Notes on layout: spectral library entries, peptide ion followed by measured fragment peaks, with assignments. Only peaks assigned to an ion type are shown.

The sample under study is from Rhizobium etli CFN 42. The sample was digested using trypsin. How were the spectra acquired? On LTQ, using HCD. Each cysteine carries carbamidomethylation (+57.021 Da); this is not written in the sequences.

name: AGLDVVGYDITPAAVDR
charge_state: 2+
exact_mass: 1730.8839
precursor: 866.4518
Mz: [175.119,286.140,357.178,428.251,456.246,628.343,729.391,842.475,957.502,1120.565,1177.587,1276.656,1375.729]
ab: [17,7,24,13,19,17,16,21,26,21,100,56,6]
label: ["y1","internal-GLD","b4","a5","b5","y6","y7","y8","y9","y10","y11","y12","y13"]
Assignment confidence: confident, 99%